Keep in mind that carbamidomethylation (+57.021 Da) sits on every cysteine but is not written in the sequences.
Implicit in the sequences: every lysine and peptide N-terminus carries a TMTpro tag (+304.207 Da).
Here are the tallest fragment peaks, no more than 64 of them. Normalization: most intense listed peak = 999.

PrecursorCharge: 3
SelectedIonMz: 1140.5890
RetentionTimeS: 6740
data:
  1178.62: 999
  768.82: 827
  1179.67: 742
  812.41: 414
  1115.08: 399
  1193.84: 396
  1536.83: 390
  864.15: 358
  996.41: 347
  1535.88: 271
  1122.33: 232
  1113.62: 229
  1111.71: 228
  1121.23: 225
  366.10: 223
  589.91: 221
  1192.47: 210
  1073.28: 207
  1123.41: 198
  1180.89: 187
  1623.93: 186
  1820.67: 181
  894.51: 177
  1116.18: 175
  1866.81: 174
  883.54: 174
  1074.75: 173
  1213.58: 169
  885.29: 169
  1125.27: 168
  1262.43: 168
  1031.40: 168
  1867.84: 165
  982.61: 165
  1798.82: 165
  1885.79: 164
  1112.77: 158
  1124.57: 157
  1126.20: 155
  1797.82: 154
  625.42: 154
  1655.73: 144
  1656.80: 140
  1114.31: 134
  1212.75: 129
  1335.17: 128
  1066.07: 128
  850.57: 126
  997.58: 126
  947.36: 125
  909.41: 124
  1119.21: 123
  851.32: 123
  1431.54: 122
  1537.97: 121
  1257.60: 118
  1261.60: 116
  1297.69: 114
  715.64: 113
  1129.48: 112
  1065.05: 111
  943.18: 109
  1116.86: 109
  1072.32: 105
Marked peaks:
- 625.42: y3 +SSK
- 1178.62: y8
- 589.91: y8²⁺
- 1535.88: y11 +PFI
- 768.82: y11²⁺
- 812.41: y12²⁺ +S
- 947.36: y15²⁺ +QAA
- 1031.40: y17²⁺ +PA
- 1212.75: y20²⁺ +PVS(+79.97)
- 909.41: b6
- 996.41: b7 +S
- 1192.47: b9 +PV
- 1655.73: b13
- 864.15: b14²⁺ +A
- 1797.82: b15 +A
- 943.18: b16²⁺ +S
- 1065.05: b18²⁺ +PF
- 1261.60: b10-H3PO4
- 1866.81: b16-H2O
- 1121.23: b20-H3PO4²⁺
- 850.57: b15-H3PO4²⁺ or y5-NH3
- 997.58: b7 iso1
- 1179.67: y8 iso1
- 1656.80: b13 iso1
- 1798.82: b15 iso1
- 1867.84: b16-H2O iso1
Sequence: VSTTTDSPVS(+79.97)PAQAASPFIPVDELSSK
Confidence: 0.80
Other possibilities: VSTTTDS(+79.97)PVSPAQAASPFIPVDELSSK, 0.05
Protein match: P2R1A-PPP2R2A-interacting phosphatase regulator 1 (Pabir1, Q9DB52)
Species: Mus musculus
Neutral mass: 3418.745 Da

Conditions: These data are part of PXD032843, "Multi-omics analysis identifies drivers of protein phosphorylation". Source species: Mus musculus. Sample conditions: strain: Collaborative Cross strains (mixed in multiplex); material: kidney; treatment: fasted 6 hours; extract: Fe-NTA phosphopeptide enrichment; multiplexed samples: male and female mice of 58 Collaborative Cross strains plus pooled reference. Digested with trypsin. Acquired with CID fragmentation. Fragment masses are of low resolution, good to about 0.5 m/z.